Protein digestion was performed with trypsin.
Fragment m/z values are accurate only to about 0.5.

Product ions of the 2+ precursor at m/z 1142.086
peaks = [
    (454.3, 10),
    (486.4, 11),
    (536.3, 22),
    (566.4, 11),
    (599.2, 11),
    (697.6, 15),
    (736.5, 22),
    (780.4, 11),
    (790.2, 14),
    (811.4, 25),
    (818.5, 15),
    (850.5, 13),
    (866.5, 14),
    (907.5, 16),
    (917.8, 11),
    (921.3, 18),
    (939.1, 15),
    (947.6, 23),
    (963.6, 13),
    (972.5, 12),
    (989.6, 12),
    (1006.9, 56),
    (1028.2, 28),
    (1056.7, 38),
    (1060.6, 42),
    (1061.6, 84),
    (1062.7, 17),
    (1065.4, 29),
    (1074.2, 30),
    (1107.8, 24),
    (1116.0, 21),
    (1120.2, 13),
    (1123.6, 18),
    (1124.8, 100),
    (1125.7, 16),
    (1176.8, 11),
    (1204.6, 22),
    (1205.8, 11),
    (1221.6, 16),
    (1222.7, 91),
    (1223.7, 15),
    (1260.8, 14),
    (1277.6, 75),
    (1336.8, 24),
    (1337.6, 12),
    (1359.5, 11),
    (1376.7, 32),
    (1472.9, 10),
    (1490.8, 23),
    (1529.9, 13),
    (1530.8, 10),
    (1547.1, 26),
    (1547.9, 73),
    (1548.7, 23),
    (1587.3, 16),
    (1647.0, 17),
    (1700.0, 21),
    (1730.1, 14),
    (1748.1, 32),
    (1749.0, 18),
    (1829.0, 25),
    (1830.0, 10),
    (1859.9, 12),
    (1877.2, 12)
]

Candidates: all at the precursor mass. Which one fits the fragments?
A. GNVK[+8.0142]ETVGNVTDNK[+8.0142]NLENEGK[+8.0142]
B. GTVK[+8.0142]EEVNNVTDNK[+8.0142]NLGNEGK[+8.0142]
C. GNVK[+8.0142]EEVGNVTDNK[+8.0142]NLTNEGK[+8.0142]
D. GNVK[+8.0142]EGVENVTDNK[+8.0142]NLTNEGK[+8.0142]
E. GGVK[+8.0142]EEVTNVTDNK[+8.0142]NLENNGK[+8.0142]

Option A.

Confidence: very strong
Matched peaks:
  536.3 b5+
  566.4 y5-H2O+
  697.6 y6+
  736.5 b7+
  811.4 y7+
  907.5 b9+
  939.1 y17++
  947.6 y8+
  989.6 b10-NH3+
  1006.9 y18++ or b10+
  1056.7 y19++
  1061.6 y9+
  1062.7 y9+ M+1
  1107.8 b11+
  1176.8 y10+
  1204.6 b12-H2O+
  1205.8 b12-H2O+ M+1
  1222.7 b12+
  1223.7 b12+ M+1
  1277.6 y11+
  1336.8 b13+
  1376.7 y12+
  1472.9 b14+
  1490.8 y13+
  1529.9 y14-H2O+
  1530.8 y14-H2O+ M+1
  1547.9 y14+
  1548.7 y14+ M+1
  1647.0 y15+
  1700.0 b16+
  1748.1 y16+
  1749.0 y16+ M+1
  1829.0 b17+
  1830.0 b17+ M+1
  1859.9 y17-NH3+
  1877.2 y17+